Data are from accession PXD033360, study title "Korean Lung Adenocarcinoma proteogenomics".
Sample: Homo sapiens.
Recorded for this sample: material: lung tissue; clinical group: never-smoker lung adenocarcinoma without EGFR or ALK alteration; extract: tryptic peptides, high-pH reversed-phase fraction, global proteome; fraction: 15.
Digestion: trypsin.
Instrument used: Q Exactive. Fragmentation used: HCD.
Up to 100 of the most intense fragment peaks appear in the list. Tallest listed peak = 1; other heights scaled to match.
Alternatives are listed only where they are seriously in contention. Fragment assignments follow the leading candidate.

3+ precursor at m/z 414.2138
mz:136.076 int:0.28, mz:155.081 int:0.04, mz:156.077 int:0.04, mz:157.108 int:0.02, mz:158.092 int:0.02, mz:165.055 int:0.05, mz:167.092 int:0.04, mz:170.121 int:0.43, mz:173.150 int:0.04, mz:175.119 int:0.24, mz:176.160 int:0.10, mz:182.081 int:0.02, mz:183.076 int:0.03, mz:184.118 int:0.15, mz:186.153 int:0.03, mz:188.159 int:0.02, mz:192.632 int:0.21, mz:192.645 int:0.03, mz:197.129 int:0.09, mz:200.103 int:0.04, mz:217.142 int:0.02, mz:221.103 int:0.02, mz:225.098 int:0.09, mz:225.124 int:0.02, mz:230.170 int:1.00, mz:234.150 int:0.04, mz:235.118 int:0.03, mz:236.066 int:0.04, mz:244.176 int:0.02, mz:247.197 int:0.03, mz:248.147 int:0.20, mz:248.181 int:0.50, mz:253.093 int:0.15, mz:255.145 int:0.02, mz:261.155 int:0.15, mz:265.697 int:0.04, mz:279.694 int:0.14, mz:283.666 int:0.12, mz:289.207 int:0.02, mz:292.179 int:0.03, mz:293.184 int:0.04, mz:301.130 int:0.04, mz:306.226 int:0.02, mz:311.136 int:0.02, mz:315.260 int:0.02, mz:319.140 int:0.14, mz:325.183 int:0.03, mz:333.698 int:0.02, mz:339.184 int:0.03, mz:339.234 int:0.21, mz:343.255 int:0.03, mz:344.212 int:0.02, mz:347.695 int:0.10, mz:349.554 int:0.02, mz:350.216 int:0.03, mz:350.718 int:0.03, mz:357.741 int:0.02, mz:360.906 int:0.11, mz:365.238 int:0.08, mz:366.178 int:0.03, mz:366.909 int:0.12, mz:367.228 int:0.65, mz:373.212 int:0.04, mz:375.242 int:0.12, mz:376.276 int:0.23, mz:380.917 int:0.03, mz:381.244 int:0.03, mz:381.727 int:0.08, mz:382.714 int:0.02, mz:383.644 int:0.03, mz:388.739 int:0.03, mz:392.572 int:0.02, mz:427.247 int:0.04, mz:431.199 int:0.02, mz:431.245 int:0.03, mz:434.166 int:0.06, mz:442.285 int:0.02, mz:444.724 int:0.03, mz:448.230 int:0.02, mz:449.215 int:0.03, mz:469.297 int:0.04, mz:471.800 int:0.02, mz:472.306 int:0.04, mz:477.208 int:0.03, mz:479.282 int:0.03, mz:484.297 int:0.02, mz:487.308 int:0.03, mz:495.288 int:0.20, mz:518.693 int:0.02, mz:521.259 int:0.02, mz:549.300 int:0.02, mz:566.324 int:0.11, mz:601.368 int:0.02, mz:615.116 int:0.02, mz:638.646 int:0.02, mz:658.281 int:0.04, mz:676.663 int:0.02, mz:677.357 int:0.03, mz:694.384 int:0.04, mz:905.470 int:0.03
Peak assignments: 182.081 -> y1, 319.140 -> y2, 434.166 -> y3, 367.228 -> b1, 184.118 -> b1^2, 495.288 -> b2, 248.147 -> b2^2, 566.324 -> b3, 283.666 -> b3^2, 694.384 -> b4, 347.695 -> b4^2, 301.130 -> y2-H2O, 658.281 -> y5-NH3, 549.300 -> b3-NH3, 677.357 -> b4-NH3, 339.184 -> b4-NH3^2, 905.470 -> b6-NH3, 339.234 -> a1, 366.178 -> int IDH, 136.076 -> immonium Y, 230.170 -> cleaved tag
Candidate: (tmt)-HQAQIDHY
Match confidence: firm
Modifications: a TMT 6/10/11-plex tag on the N-terminus; Molecular formula: C52[13C]4H82N15[15N]O16; Mass error: -0.3 ppm; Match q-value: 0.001; From protein: Reticulon-4 (RTN4, Q9NQC3); Protein positions: 1158-1165; Observed mass: 1239.620 Da